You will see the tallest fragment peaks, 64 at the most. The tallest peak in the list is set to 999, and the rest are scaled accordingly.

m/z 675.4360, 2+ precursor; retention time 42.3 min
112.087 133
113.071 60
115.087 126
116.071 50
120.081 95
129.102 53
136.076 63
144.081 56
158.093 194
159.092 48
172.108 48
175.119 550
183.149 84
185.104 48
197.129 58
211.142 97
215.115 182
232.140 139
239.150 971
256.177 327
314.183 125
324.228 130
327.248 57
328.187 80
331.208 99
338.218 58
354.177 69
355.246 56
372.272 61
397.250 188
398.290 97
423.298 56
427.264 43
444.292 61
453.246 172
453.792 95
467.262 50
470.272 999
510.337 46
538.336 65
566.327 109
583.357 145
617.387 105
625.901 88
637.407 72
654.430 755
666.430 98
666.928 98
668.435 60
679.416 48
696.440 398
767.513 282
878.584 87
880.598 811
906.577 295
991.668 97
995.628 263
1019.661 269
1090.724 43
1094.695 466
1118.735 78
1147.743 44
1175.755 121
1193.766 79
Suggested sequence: VRVDLLPLLVGR
Certainty: 0.99
Next best: none found
Intensity explained: 88%
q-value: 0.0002
Organism: Sus scrofa
Measured neutral mass: 1348.857 Da
Marked peaks: y1 = 175.119 | y2 = 232.140 | y3 = 331.208 | y4 = 444.292 | y6 = 654.430 | y7 = 767.513 | y8 = 880.598 | y9 = 995.628 | y10 = 1094.695 | y11(2+) = 625.901 | b2 = 256.177 | b3 = 355.246 | b4 = 470.272 | b5 = 583.357 | b6 = 696.440 | b7(2+) = 397.250 | b8 = 906.577 | b8(2+) = 453.792 | b9 = 1019.661 | b9(2+) = 510.337 | b10 = 1118.735 | b11 = 1175.755 | y1-NH3 = 158.093 | y2-NH3 = 215.115 | y3-NH3 = 314.183 | y4-NH3 = 427.264 | y6-NH3 = 637.407 | y11-NH3(2+) = 617.387 | b2-NH3 = 239.150 | b3-NH3 = 338.218 | b4-NH3 = 453.246 | b5-NH3 = 566.327 | b6-NH3 = 679.416 | a3 = 327.248 | a8 = 878.584 | a9 = 991.668 | p-H2O(2+) = 666.430 | p-NH3(2+) = 666.928 | internal LP-CO = 183.149 | internal LP = 211.142 | internal LLP = 324.228 | internal VDL = 328.187 | internal PLLV = 423.298 | R-NH3 immonium = 112.087

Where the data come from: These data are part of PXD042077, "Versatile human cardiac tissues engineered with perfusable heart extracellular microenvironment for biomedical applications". The biological source of the sample is Sus scrofa domesticus. Sample conditions: material: decellularized heart extracellular matrix hydrogel. The protease here was trypsin. For these measurements the instrument was Q Exactive HF and fragmentation was done by HCD.